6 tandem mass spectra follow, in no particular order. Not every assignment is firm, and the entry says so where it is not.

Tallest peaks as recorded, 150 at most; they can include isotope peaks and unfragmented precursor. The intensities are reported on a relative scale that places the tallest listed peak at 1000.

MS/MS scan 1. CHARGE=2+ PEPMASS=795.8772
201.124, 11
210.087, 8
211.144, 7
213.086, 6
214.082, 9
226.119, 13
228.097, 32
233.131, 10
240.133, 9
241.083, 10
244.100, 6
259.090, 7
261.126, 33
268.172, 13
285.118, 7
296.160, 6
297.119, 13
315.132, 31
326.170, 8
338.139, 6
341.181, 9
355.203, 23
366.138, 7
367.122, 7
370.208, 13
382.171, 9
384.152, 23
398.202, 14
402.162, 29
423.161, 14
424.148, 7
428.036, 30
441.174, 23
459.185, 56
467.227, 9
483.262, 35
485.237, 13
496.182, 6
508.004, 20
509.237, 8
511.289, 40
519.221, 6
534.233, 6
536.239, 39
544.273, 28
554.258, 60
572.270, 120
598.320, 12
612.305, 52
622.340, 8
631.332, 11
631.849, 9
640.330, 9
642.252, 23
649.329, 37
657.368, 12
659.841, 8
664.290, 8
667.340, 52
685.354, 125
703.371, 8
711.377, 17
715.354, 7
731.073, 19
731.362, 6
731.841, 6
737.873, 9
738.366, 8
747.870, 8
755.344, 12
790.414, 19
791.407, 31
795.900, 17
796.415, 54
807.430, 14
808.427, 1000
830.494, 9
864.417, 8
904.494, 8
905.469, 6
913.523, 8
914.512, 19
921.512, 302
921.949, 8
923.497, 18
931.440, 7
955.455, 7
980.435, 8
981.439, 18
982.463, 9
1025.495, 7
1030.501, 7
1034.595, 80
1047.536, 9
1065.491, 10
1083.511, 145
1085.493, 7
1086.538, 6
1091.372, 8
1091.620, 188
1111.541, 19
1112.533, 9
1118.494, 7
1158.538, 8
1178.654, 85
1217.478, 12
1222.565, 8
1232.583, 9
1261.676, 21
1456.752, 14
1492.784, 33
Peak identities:
268.172 → y2 +SR(+6)
355.203 → y3 +S
483.262 → y4 +Q
612.305 → y5 +E
711.377 → y6 +V
808.427 → y7 +P
921.512 → y8 +L
1034.595 → y9 +L
1091.620 → y10 +G
1178.654 → y11 +S
790.414 → y7-H2O
791.407 → y7-NH3
904.494 → y8-NH3
1261.676 → y12-H2O
703.371 → y14-H2O 2+
214.082 → b3-H3PO4
315.132 → b4-H3PO4
402.162 → b5-H3PO4
459.185 → b6-H3PO4
572.270 → b7-H3PO4
685.354 → b8-H3PO4
211.144 → int. LP
326.170 → int. PVE
Sequence: S(ph)SGTSGLLPVEQSSR(+6) (confidence 0.35) / SSGT(ph)SGLLPVEQSSR(+6) (confidence 0.35) / SS(ph)GTSGLLPVEQSSR(+6) (confidence 0.25)
The fragments leave the site open.
Taxon: Homo sapiens
Neutral mass: 1589.740 Da

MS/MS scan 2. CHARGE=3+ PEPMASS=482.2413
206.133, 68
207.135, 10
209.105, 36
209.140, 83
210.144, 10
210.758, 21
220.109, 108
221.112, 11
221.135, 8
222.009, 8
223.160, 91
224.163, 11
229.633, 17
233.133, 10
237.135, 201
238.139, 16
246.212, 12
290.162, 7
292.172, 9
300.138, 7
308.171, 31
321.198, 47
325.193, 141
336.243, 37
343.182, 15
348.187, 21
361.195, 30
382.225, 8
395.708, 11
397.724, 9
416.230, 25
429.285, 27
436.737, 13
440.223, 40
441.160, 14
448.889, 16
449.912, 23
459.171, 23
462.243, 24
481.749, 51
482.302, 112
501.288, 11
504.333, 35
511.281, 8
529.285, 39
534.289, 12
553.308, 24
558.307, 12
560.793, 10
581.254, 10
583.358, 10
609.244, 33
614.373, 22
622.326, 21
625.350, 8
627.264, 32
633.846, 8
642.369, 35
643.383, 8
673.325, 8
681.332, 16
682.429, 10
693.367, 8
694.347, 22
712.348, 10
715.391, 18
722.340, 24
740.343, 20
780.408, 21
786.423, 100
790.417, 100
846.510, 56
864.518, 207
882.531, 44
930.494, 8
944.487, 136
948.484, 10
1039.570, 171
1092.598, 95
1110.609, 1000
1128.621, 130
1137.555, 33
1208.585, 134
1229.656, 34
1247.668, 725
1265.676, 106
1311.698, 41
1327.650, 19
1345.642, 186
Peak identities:
325.193 → y3 +SGR(+6)
440.223 → y4 +D
553.308 → y5 +L
1137.555 → y10
1208.585 → y11 +A
1345.642 → y12 +H
673.325 → y12 2+
237.135 → b2 +VH
308.171 → b3 +A
221.135 → y2-NH3
622.326 → y6-H3PO4
693.367 → y7-H3PO4
790.417 → y8-H3PO4
395.708 → y8-H3PO4 2+
1039.570 → y10-H3PO4
1110.609 → y11-H3PO4
1247.668 → y12-H3PO4
1327.650 → y12-H2O
290.162 → b3-H2O
397.724 → b8-H3PO4 2+
209.140 → a2
209.105 → int. HA
321.198 → int. ASR(+6)
210.144 → a2 13C
238.139 → b2 13C
Sequence: VHASR(+6)PAS(ph)LDSGR(+6) (confidence 0.90) / VHAS(ph)R(+6)PASLDSGR(+6) (confidence 0.10)
The fragments leave the site open.
Taxon: Homo sapiens
Neutral mass: 1443.702 Da
Residues whose order the peaks leave open: S4-S8, S11-R13

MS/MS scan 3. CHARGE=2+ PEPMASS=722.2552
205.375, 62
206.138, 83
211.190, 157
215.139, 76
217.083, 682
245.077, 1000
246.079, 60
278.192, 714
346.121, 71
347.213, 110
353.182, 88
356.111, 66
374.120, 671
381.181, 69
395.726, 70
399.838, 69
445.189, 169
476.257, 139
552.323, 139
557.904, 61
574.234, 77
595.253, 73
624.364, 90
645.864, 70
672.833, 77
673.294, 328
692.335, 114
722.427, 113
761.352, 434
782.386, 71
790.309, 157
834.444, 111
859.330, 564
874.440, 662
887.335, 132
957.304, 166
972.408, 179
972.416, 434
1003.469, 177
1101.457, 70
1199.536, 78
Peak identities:
278.192 → y2 +PR(+6)
445.189 → y3 +S(ph)
574.234 → y4 +E
790.309 → y6 +SE
957.304 → y7 +S(ph)
245.077 → b2 +DE
374.120 → b3 +E
347.213 → y3-H3PO4
476.257 → y4-H3PO4
692.335 → y6-H3PO4
859.330 → y7-H3PO4
972.416 → y8-H3PO4
1101.457 → y9-H3PO4
356.111 → b3-H2O
217.083 → a2
346.121 → a3
246.079 → b2 13C
Sequence: DEELS(ph)SEES(ph)PR(+6) (confidence 0.99)
Taxon: Homo sapiens
Neutral mass: 1442.496 Da
Residues whose order the peaks leave open: D1-E2, S6-E7, P10-R11

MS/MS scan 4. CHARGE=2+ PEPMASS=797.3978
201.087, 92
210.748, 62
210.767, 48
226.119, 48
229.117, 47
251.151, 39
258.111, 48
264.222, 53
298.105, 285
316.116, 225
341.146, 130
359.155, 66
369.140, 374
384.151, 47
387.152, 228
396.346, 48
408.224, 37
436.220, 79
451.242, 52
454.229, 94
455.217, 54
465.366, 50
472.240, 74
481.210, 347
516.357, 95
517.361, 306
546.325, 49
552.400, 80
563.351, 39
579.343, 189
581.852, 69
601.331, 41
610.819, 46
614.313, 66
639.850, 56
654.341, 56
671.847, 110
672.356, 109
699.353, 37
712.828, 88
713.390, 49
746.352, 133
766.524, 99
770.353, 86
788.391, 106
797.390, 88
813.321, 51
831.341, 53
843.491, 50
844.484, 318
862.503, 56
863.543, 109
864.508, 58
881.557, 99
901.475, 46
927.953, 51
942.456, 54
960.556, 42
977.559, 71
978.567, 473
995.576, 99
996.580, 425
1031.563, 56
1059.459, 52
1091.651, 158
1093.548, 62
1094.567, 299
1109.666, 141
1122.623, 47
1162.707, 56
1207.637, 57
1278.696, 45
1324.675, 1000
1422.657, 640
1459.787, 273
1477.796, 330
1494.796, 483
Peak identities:
264.222 → y2 +LK(+4)
396.346 → y3 +K(+4)
563.351 → y4 +S(ph)
864.508 → y7 +TLS
1094.567 → y9 +DD
1207.637 → y10 +I
1278.696 → y11 +A
639.850 → y11 2+
201.087 → b2 +EA
316.116 → b3 +D
387.152 → b4 +A
831.341 → b8
465.366 → y4-H3PO4
546.325 → y4-NH3
552.400 → y5-H3PO4
766.524 → y7-H3PO4
881.557 → y8-H3PO4
996.580 → y9-H3PO4
1109.666 → y10-H3PO4
298.105 → b3-H2O
369.140 → b4-H2O
813.321 → b8-H2O
359.155 → a4
788.391 → precursor-H2O 2+
258.111 → int. ADA
Sequence: EADAIDDTLSS(ph)K(+4)LK(+4) (confidence 0.80) / EADAIDDTLS(ph)SK(+4)LK(+4) (confidence 0.20)
The fragments leave the site open.
Taxon: Homo sapiens
Neutral mass: 1592.781 Da

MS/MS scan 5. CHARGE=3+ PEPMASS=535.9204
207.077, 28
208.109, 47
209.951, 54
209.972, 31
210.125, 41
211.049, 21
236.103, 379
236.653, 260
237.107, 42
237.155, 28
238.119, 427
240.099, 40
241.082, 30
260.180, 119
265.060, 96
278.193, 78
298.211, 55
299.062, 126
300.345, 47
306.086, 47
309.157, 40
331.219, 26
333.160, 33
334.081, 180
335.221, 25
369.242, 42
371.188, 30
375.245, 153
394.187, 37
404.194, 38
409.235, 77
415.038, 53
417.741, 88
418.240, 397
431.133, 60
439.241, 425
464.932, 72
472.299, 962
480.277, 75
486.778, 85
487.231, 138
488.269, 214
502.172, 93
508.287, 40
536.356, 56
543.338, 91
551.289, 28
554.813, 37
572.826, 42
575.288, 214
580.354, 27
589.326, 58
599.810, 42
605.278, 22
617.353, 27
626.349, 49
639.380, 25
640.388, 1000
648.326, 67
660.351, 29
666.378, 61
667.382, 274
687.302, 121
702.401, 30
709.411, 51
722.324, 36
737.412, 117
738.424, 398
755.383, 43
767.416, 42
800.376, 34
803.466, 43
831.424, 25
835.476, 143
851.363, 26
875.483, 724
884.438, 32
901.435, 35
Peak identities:
298.211 → y2 +FK(+4)
369.242 → y3 +A
626.349 → y5 +EQ
755.383 → y6 +E
884.438 → y7 +E
260.180 → b2 +R(+6)P
331.219 → b3 +A
575.288 → b5 +ED
722.324 → b6 +M(ox)
851.363 → b7 +E
480.277 → y4-NH3
Sequence: R(+6)PAEDM(ox)EEEQAFK(+4) (confidence 0.70) / none of these (confidence 0.30)
Neutral mass: 1604.739 Da

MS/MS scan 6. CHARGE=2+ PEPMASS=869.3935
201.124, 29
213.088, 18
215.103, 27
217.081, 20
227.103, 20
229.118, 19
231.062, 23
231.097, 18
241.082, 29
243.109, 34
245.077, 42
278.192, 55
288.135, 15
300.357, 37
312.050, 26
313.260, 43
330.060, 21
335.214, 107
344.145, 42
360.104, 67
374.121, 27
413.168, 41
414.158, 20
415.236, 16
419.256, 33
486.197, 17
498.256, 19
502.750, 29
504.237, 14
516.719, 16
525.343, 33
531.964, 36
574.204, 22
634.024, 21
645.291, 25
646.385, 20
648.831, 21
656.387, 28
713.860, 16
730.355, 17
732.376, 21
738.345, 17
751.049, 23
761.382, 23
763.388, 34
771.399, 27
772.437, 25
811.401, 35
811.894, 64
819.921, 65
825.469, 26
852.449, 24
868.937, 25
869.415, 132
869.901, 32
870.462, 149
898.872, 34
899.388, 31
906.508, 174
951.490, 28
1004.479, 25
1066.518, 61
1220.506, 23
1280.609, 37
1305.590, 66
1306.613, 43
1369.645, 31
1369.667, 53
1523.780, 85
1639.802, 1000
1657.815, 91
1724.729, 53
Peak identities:
335.214 → y3 +PGR(+6)
761.382 → y6 +PR(+6)S(ph)
1004.479 → y8 +GW
502.750 → y8 2+
811.894 → y13 2+
215.103 → b2 +DV
344.145 → b3 +E
906.508 → y8-H3PO4
648.831 → y11-H3PO4 2+
1305.590 → b11-H3PO4
Sequence: DVEFQDGWPR(+6)S(ph)PGR(+6) (confidence 0.65) / none of these (confidence 0.35)
Neutral mass: 1736.772 Da

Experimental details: Sample species: Homo sapiens. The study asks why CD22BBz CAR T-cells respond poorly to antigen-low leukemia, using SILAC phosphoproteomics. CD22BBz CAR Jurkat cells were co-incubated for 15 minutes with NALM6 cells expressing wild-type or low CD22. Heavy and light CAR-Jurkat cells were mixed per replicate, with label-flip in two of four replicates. The peptides result from digestion with trypsin. Spectra from Q Exactive HF-X. Fragment m/z values are singly charged equivalents where a charge could be assigned, and as recorded otherwise.